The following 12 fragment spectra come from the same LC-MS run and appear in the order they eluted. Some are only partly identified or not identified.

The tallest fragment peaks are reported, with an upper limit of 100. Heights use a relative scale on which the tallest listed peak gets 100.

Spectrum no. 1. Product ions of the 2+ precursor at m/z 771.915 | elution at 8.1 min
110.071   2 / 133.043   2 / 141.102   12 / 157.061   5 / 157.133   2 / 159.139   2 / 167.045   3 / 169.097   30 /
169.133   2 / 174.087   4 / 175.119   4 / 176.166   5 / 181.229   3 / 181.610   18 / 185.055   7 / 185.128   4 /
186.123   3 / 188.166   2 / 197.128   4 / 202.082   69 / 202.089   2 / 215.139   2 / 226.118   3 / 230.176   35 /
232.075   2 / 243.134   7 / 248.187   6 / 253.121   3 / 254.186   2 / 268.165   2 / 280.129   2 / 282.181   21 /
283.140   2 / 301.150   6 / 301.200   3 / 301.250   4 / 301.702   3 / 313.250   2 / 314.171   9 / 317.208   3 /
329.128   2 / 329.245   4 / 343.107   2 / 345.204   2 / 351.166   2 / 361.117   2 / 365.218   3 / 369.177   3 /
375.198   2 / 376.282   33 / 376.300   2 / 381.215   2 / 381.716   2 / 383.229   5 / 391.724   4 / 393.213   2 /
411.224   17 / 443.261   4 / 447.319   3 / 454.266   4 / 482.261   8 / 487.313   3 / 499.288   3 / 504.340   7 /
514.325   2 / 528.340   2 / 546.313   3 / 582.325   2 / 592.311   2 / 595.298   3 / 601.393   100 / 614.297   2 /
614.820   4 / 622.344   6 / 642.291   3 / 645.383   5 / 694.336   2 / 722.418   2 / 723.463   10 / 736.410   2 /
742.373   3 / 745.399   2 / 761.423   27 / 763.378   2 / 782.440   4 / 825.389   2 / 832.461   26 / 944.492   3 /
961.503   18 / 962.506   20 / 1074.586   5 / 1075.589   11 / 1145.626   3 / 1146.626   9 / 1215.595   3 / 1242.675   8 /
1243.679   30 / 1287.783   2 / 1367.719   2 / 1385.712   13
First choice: SNVPALEAC(cam)PQK(tmt) (firm, 99%)
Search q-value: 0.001 | Order not shown by the fragments: S1-N2
Peak identities: immonium C(cam) (133.043), int PA-CO (141.102), int AL-CO (157.133), int PA (169.097), int VP-CO (169.133), a2+ (174.087), b2-NH3+ (185.055), int AL (185.128), int VP (197.128), b2+ (202.082), int LE-CO (215.139), int PQ (226.118), int AC(cam) (232.075), int LE (243.134), int VPA (268.165), int PAL (282.181), b3-H2O+ (283.140), b3+ (301.150), int ALE (314.171), int AC(cam)P (329.128), int EAC(cam)-H2O (343.107), int EAC(cam) (361.117), y1+ (376.282), int PALE (411.224), int PALEA (482.261), y2-NH3+ (487.313), y2+ (504.340), b6+ (582.325), y3+ (601.393), int PALEAC(cam) (642.291), b7-NH3+ (694.336), y4+ (761.423), y5+ (832.461), y6-NH3+ (944.492), y6+ (961.503), y6+ iso1 (962.506), y7+ (1074.586), y8+ (1145.626), y9+ (1242.675)

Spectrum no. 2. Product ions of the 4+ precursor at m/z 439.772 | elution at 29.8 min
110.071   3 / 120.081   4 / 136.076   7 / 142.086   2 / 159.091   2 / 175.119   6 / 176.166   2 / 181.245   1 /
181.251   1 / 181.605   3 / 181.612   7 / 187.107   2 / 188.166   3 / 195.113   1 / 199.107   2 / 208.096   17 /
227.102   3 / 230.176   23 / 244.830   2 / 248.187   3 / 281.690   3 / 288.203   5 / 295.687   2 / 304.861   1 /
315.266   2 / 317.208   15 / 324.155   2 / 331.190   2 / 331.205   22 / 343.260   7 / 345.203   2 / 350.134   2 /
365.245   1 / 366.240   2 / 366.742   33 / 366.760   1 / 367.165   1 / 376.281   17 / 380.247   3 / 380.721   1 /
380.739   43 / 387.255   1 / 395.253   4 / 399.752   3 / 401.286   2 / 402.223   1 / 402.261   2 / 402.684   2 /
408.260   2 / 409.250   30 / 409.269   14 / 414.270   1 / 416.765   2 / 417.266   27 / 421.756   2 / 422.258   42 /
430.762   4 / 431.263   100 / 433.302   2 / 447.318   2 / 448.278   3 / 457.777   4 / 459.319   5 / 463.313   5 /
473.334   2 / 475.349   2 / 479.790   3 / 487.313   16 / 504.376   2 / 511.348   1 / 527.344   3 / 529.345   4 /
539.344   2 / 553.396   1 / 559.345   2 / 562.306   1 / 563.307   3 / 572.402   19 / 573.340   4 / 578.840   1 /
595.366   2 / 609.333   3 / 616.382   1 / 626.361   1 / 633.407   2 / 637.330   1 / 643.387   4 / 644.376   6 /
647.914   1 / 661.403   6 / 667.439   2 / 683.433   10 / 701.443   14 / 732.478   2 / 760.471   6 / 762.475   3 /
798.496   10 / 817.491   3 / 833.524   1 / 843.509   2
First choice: (tmt)-RGFAVTPPELT(-h2o)K(tmt) (good, 90%)
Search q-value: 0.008 | Order not shown by the fragments: R1-F3
Peak identities: immonium F (120.081), int PP (195.113), int TP (199.107), int PE (227.102), b3++ (295.687), int PPE (324.155), b4++ (331.205), y1+ (376.281), b5++ (380.739), y5++ (399.752), b6-H2O++ (422.258), b6++ (431.263), y6++ (448.278), y2+ (459.319), b7++ (479.790), y3+ (572.402), b3-NH3+ (573.340), a4+ (633.407), b4-H2O+ (643.387), b4-NH3+ (644.376), b4+ (661.403), y4-H2O+ (683.433), y4+ (701.443), a5+ (732.478), b5+ (760.471), y5+ (798.496), b6-H2O+ (843.509)

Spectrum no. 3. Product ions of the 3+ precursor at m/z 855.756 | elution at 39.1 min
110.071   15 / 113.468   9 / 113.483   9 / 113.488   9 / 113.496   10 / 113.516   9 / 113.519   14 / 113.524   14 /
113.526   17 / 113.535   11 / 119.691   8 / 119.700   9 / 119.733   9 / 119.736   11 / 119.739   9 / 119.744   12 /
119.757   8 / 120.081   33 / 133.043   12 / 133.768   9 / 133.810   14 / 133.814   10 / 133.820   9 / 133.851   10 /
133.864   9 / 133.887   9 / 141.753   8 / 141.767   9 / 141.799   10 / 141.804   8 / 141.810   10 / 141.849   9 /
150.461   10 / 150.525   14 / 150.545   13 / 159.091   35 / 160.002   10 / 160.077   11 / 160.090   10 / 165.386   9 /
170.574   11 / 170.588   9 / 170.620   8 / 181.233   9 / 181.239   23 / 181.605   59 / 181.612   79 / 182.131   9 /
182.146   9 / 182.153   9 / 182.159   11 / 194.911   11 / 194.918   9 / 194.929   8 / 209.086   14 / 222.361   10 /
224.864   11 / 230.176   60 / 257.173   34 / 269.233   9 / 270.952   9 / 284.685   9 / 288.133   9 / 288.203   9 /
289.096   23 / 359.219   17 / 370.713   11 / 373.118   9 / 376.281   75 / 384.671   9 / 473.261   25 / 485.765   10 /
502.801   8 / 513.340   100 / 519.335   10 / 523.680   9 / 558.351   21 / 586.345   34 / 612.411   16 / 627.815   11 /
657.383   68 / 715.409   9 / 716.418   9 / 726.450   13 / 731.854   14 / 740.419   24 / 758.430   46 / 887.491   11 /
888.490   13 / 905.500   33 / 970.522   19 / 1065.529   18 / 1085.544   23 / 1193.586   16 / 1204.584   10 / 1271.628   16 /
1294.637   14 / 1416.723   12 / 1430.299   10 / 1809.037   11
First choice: (tmt)-Q(deam)NLATFC(cam)QTWDDENVHK(tmt) (good, 90%); alternatively (tmt)-QN(deam)LATFC(cam)QTWDDENVHK(tmt) (speculative, 10%)
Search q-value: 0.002 | Order not shown by the fragments: D12-E13
Peak identities under the best match: immonium H (110.071), immonium F (120.081), immonium C(cam) (133.043), immonium W (159.091), y2++ (257.173), int C(cam)Q (289.096), b1+ (359.219), y1+ (376.281), b2+ (473.261), y6++ (485.765), y2+ (513.340), a3+ (558.351), b3+ (586.345), y3+ (612.411), b4+ (657.383), y4+ (726.450), b5-H2O+ (740.419), b5+ (758.430), b6-H2O+ (887.491), b6+ (905.500), y6+ (970.522), b7+ (1065.529), y7+ (1085.544), b8+ (1193.586), y8+ (1271.628), b9+ (1294.637)

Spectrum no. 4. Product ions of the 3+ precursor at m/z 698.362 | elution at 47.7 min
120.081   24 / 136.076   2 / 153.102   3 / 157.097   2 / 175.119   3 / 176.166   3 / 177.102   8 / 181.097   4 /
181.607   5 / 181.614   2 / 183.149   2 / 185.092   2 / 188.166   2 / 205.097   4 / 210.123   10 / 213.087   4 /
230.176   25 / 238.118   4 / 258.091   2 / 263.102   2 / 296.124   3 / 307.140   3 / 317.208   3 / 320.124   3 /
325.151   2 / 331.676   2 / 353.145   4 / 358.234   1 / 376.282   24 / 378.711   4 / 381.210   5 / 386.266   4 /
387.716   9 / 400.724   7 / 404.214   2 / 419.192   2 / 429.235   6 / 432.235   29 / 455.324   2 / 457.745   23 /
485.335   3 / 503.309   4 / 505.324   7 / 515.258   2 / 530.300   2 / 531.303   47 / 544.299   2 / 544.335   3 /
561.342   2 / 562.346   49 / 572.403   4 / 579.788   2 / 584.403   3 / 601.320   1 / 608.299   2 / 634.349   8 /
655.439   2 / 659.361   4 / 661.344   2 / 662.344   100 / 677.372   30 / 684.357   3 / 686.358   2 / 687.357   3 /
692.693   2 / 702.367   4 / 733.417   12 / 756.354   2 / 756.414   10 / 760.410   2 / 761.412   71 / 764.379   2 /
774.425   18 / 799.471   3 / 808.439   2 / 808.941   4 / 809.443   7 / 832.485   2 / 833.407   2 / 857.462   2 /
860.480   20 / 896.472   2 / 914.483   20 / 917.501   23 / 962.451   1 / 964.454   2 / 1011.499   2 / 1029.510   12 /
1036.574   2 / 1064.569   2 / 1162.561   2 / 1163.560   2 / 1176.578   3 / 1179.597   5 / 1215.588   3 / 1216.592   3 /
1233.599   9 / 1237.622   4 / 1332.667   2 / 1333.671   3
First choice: (tmt)-SDVMVVGFDGT(-h2o)PDGEK(tmt) (good, 90%)
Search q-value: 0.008 | Order not shown by the fragments: none
Peak identities: immonium F (120.081), int T(-h2o)P-CO (153.102), int VG (157.097), int GF-CO (177.102), int T(-h2o)P (181.097), int PD-CO (185.092), int GF (205.097), int PD (213.087), int GT(-h2o)P (238.118), int FD (263.102), int T(-h2o)PD (296.124), b1+ (317.208), int GFD (320.124), int DGT(-h2o)P (353.145), y1+ (376.282), y5-H2O++ (378.711), y5++ (387.716), int VGFD (419.192), y6++ (429.235), b2+ (432.235), y7++ (457.745), a3+ (503.309), y2+ (505.324), y8++ (515.258), b3+ (531.303), y3-H2O+ (544.335), y3+ (562.346), y9-H2O++ (579.788), y10-H2O++ (608.299), a4+ (634.349), y4-H2O+ (659.361), b4+ (662.344), y4+ (677.372), p-NH3+++ (692.693), a5+ (733.417), y5-H2O+ (756.414), b5+ (761.412), y5+ (774.425), a6+ (832.485), y6+ (857.462), b6+ (860.480), y7-H2O+ (896.472), y7+ (914.483), b7+ (917.501), y8-H2O+ (1011.499), y8+ (1029.510), a8+ (1036.574), b8+ (1064.569), y9+ (1176.578), b9+ (1179.597), y10-H2O+ (1215.588), y10-H2O+ iso1 (1216.592), y10+ (1233.599), y11+ (1332.667), y11+ iso1 (1333.671)

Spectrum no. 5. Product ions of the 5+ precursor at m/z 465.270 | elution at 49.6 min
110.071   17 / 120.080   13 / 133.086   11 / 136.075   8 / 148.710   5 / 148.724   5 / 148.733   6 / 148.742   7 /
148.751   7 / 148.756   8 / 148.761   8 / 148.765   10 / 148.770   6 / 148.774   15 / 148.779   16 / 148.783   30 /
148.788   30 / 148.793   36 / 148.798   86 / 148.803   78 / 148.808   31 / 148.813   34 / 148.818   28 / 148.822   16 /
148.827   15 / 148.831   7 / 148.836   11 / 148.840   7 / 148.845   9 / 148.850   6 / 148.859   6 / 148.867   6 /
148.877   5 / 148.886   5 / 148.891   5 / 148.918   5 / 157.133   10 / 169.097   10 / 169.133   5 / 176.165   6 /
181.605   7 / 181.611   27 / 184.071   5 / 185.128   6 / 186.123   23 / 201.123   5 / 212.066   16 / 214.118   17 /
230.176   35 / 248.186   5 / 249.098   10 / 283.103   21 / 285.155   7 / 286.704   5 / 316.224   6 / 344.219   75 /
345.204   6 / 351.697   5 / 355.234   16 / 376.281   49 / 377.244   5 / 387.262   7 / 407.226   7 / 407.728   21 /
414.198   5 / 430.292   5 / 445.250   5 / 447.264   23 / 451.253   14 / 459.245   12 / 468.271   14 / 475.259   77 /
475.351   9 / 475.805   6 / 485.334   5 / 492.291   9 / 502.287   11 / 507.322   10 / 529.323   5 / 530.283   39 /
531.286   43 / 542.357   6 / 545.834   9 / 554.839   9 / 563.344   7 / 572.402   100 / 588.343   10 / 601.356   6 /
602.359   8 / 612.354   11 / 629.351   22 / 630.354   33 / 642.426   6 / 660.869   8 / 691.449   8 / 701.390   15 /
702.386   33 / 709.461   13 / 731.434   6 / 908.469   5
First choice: (tmt)-NMINVALNN(deam)GTLQHPVK(tmt) (good, 85%)
Order not shown by the fragments: V5-N8, G10-T11, L12-Q13
Peak identities: immonium H (110.071), y3++ (286.704), a1+ (316.224), b1+ (344.219), y4++ (355.234), y1+ (376.281), int ALNN(deam) (414.198), a2+ (447.264), b2+ (475.259), y2+ (475.351), y6++ (475.805), y8-H2O++ (545.834), y8++ (554.839), y3+ (572.402), b3+ (588.343), y9++ (612.354), y10-NH3++ (660.869), y4-H2O+ (691.449), b4+ (702.386), y4+ (709.461)

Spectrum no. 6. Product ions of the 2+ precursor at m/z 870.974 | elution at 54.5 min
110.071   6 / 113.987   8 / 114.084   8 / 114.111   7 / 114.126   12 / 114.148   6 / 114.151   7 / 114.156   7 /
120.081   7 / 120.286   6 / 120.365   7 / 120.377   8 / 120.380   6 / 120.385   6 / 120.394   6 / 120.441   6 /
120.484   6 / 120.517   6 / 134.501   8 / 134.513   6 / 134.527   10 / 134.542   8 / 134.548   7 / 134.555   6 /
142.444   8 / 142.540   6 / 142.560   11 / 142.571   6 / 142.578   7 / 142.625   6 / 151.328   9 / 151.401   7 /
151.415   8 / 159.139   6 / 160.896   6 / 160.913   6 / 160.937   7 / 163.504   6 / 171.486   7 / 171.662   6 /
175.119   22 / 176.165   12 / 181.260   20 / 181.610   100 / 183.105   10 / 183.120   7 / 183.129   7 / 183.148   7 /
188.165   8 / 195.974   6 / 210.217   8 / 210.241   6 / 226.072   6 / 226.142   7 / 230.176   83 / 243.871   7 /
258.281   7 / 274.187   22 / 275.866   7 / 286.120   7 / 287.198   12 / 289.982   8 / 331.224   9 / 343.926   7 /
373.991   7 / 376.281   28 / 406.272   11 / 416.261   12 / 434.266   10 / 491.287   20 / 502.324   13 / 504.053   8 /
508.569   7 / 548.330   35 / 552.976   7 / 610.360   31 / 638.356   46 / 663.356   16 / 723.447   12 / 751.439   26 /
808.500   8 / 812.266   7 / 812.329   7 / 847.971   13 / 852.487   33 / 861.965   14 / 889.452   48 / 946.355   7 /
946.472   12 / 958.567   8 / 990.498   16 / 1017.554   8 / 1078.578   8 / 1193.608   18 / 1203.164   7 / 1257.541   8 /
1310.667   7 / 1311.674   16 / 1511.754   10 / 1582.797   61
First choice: (tmt)-GFGFITPEDGS(fo)K(tmt) (good, 90%)
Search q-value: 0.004 | Order not shown by the fragments: P7-E8, G10-S11
Peak identities: immonium F (120.081), b1+ (287.198), y1+ (376.281), a2+ (406.272), b2+ (434.266), b3+ (491.287), y3+ (548.330), a4+ (610.360), b4+ (638.356), y4+ (663.356), a5+ (723.447), b5+ (751.439), b6+ (852.487), p-H2O++ (861.965), y6+ (889.452), y7+ (990.498), b8+ (1078.578), b9+ (1193.608)

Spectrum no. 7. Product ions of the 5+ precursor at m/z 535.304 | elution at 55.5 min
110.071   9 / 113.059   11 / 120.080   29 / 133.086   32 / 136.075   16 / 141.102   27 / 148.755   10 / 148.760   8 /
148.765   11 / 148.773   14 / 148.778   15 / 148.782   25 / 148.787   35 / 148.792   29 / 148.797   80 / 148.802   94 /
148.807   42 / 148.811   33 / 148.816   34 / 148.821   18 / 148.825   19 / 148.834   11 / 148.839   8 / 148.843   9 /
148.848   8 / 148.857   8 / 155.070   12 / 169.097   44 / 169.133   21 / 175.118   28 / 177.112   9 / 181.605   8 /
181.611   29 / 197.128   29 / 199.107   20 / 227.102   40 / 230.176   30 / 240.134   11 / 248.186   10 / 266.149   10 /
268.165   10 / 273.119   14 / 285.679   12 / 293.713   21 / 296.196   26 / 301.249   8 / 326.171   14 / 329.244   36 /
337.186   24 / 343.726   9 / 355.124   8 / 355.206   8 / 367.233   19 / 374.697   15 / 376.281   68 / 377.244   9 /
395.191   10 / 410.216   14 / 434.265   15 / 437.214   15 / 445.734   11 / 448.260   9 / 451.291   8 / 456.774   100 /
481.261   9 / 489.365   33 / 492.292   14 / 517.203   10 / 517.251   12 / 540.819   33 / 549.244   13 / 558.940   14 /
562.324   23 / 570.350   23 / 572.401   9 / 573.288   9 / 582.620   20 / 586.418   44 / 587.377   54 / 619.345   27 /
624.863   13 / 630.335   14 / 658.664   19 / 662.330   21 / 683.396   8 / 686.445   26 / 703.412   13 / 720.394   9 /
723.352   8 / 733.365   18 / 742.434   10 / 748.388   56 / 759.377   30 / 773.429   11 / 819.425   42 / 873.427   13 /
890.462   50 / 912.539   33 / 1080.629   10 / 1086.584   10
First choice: (tmt)-FGQGEAAPVVAPAPAPAPEVQT(-h2o)K(tmt) (good, 90%)
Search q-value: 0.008 | Order not shown by the fragments: P8-V9, V10-A13, P14-A15, P18-E19, Q21-T22
Peak identities: immonium F (120.080), int AAP (240.134), int PAP (266.149), int APV (268.165), y3-NH3++ (285.679), int PVV (296.196), int PEV (326.171), int APAP (337.186), y4++ (343.726), int APVV (367.233), y1+ (376.281), b1+ (377.244), b2+ (434.265), y6-NH3++ (448.260), y6++ (456.774), y7++ (492.292), y8++ (540.819), b3+ (562.324), y3-NH3+ (570.350), y3+ (587.377), b4+ (619.345), y10++ (624.863), y4+ (686.445), a5+ (720.394), b5+ (748.388), b6+ (819.425), b7-NH3+ (873.427), b7+ (890.462), y6+ (912.539), y8+ (1080.629), b9+ (1086.584)

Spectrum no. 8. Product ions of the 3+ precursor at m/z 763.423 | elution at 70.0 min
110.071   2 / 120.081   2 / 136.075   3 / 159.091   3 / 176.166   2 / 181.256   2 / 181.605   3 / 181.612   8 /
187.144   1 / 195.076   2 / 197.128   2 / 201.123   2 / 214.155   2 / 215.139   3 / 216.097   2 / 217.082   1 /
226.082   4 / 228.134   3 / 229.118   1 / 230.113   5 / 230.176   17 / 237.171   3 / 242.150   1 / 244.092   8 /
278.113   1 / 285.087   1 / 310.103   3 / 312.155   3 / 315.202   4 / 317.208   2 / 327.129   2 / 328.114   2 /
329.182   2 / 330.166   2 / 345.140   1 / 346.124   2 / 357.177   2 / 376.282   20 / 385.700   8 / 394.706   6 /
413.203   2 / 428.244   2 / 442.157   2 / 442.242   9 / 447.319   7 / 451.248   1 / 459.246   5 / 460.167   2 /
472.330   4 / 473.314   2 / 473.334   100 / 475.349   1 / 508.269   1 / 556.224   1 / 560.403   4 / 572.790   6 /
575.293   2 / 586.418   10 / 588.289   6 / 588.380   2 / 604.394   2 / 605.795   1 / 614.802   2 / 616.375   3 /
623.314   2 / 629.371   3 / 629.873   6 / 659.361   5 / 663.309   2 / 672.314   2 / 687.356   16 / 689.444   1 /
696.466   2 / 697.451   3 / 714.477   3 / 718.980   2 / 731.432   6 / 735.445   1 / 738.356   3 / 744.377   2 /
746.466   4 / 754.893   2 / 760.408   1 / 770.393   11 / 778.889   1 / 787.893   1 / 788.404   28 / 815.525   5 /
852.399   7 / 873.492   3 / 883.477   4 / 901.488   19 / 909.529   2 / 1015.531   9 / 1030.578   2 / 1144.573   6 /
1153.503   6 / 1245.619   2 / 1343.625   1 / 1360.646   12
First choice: (tmt)-GGDT(fo)VTLNETDLTQIPK(tmt) (good, 90%)
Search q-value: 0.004 | Order not shown by the fragments: G1-D3
Peak identities: int TL-CO (187.144), int TL-H2O (197.128), int VT (201.123), int QI-CO (214.155), int TL (215.139), int NE-CO (216.097), int TD (217.082), int NE-H2O (226.082), int LN (228.134), int TQ (230.113), y2++ (237.171), int QI (242.150), int NE (244.092), int T(fo)VT-H2O (312.155), int TLN (329.182), int T(fo)VT (330.166), int NET (345.140), int LNE (357.177), y1+ (376.282), b3+ (459.246), y2+ (473.334), y3+ (586.418), b4+ (588.289), a5+ (659.361), b5+ (687.356), y4-H2O+ (696.466), y4-NH3+ (697.451), y4+ (714.477), a6+ (760.408), b6-H2O+ (770.393), b6+ (788.404), y5+ (815.525), a7+ (873.492), b7-H2O+ (883.477), b7+ (901.488), b8+ (1015.531), b9+ (1144.573), b10+ (1245.619), b11-NH3+ (1343.625), b11+ (1360.646)

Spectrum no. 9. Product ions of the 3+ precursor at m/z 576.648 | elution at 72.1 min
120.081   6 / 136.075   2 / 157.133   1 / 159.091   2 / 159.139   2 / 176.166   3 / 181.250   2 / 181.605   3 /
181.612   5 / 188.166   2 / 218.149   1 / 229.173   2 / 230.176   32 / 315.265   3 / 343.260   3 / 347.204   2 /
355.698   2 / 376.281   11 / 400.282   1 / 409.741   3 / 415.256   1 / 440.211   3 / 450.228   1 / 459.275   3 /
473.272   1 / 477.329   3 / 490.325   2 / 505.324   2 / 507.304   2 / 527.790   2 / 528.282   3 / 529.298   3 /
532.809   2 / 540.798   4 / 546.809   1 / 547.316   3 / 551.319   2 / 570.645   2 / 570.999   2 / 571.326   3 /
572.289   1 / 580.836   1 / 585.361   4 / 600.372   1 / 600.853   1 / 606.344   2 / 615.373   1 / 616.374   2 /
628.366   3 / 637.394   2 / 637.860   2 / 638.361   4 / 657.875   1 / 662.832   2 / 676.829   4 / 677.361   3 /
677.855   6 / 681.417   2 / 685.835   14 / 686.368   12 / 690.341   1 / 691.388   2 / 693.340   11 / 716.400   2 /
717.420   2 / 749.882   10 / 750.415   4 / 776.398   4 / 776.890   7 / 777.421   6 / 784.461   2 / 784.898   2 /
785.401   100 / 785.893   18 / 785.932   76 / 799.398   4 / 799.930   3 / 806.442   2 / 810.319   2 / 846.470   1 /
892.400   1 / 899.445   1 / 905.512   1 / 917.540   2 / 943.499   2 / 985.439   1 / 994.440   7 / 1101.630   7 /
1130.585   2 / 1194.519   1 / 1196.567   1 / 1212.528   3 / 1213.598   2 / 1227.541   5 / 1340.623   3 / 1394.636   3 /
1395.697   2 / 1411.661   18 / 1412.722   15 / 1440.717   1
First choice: (tmt)-IGANMIWDAEK(tmt) + a sodium ion in place of a proton (+21.982 Da) (site open) (speculative, 35%)
Peak identities: immonium W (159.091), a1+ (315.265), b1+ (343.260), y1+ (376.281), b2+ (400.282), y5++ (450.228), y2+ (505.324), p-H2O+++ (570.645), y7++ (572.289), b4+ (585.361), y10++ (693.340), b5+ (716.400), y5+ (899.445)

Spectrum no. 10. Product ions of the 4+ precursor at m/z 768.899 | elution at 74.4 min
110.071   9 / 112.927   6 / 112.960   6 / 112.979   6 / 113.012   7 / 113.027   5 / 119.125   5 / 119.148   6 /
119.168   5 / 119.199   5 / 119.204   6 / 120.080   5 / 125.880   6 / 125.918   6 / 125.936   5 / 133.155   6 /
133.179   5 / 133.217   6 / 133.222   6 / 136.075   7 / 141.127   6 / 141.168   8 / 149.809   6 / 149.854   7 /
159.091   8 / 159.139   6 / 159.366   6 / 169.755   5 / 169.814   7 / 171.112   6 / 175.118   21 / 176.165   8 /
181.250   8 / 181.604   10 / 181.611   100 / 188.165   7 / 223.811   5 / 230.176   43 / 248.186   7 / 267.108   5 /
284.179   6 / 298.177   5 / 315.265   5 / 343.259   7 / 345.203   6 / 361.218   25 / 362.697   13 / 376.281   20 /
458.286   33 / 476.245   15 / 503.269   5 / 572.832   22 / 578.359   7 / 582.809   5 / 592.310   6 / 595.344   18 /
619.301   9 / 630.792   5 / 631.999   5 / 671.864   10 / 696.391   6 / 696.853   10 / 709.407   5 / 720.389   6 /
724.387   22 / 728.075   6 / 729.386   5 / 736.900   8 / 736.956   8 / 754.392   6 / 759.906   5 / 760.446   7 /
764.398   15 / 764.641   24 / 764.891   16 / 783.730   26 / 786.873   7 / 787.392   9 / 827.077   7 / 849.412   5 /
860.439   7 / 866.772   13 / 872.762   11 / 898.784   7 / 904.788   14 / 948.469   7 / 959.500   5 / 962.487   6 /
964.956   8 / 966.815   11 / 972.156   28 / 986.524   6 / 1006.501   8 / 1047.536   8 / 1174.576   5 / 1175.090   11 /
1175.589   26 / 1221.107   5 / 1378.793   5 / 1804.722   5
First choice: (tmt)-LDHEPSAEEIAEQLDK(tmt)PVDDVSR with a sodium ion in place of a proton (+21.982 Da) (unlocalised) (good, 90%)
Peak identities: immonium H (110.071), y1+ (175.118), b3++ (298.177), a1+ (315.265), b1+ (343.259), y3+ (361.218), b4++ (362.697), b2+ (458.286), y4+ (476.245), y8++ (572.832), b3+ (595.344), b9++ (619.301), a4+ (696.391), b4+ (724.387), p-H2O++++ (764.398), p-NH3++++ (764.641), p-NH3++++ iso1 (764.891), y19+++ (783.730), b12++ (786.873), y7+ (787.392), b20+++ (904.788), b15++ (964.956), b22+++ (966.815), y16++ (1047.536), y19++ (1175.090), y19++ iso1 (1175.589)

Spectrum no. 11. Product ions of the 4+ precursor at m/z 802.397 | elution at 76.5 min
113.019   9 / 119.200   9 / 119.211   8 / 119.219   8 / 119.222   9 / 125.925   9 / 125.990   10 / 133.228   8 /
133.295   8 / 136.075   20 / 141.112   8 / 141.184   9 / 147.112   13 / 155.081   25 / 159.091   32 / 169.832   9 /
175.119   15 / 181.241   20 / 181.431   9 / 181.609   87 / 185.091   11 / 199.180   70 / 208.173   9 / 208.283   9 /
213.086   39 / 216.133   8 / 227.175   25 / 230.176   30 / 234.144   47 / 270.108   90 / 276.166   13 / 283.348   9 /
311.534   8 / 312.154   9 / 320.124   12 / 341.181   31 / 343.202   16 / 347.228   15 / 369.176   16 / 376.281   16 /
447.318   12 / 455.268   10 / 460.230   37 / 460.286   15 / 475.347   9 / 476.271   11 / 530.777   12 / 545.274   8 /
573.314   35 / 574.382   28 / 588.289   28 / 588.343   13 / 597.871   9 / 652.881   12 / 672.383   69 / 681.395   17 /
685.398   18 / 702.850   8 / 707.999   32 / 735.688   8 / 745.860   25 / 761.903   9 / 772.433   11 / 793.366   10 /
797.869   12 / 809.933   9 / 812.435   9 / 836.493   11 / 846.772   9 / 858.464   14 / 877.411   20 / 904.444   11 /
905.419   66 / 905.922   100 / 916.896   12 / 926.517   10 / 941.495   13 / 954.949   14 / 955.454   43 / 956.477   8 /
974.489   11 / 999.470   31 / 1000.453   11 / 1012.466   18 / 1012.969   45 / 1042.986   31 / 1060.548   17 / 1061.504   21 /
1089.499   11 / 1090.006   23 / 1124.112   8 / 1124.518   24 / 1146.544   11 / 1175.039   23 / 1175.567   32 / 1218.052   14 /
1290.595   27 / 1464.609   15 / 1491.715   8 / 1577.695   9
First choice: (tmt)-DDIVWTYSGVRPLC(cam)DDE(-h2o)SDSPQAITR (tentative, 45%); alternatively (tmt)-DDIVWTYSGVRPLC(cam)DDESD(-h2o)SPQAITR (speculative, 15%); alternatively (tmt)-DDIVWTYSGVRPLC(cam)DDES(-h2o)DSPQAITR (speculative, 10%); alternatively (tmt)-DDIVWTYSGVRPLC(cam)DD(-h2o)ESDSPQAITR (speculative, 10%)
Peak identities under the best match: immonium Y (136.075), immonium W (159.091), y1+ (175.119), y2+ (276.166), y6++ (343.202), b2+ (460.230), y4+ (460.286), b3+ (573.314), y5+ (588.343), b4+ (672.383), y6+ (685.398), y7+ (772.433), b12++ (809.933), b5+ (858.464), b6-H2O+ (941.495), y9-H2O+ (956.477), y9+ (974.489), y18++ (999.470), y19++ (1042.986), b16++ (1061.504), y20++ (1124.518), y21++ (1175.039), b19++ (1218.052)

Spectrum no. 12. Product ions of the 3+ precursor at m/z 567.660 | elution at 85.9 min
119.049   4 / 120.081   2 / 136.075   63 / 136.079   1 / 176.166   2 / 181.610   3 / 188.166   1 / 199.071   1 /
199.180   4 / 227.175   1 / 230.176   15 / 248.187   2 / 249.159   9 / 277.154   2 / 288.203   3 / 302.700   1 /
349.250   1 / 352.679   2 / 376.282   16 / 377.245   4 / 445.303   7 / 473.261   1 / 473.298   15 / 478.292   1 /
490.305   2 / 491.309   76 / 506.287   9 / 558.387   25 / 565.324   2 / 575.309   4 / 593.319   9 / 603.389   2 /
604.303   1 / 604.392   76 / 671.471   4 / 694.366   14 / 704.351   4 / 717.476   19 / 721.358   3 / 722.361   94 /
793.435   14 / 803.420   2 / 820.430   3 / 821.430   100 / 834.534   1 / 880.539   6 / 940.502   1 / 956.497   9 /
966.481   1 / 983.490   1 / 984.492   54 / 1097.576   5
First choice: (tmt)-FESEVYILS(fo)K(tmt) (good, 90%)
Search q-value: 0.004 | Order not shown by the fragments: none
Peak identities: immonium F (120.081), immonium Y (136.075), int IL-CO (199.180), int IL (227.175), int YI-CO (249.159), int YI (277.154), y3++ (302.700), a1+ (349.250), y1+ (376.282), b1+ (377.245), y2-H2O+ (473.298), a2+ (478.292), y6++ (490.305), y2+ (491.309), b2+ (506.287), a3+ (565.324), b3-H2O+ (575.309), b3+ (593.319), y3+ (604.392), a4+ (694.366), b4-H2O+ (704.351), y4+ (717.476), b4+ (722.361), a5+ (793.435), b5-H2O+ (803.420), b5+ (821.430), y5+ (880.539), a6+ (956.497), b6-H2O+ (966.481), b6+ (984.492), b7+ (1097.576)

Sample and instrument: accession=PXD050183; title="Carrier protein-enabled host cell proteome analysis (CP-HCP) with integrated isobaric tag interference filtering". The sample was sourced from Escherichia coli. The study tests how a high-abundance recombinant protein (BSA) interferes with quantification of E. coli host cell proteins in TMT-multiplexed carrier-proteome experiments. It compares MS2 and MS3 (SPS with real-time search) acquisition methods and introduces an interference detection channel to flag co-isolation and co-fragmentation. The sample: strain: DH5-alpha; material: cell lysate digest; medium: LB broth. The proteins were cleaved with trypsin. Instrument = Orbitrap Fusion; fragmentation = HCD.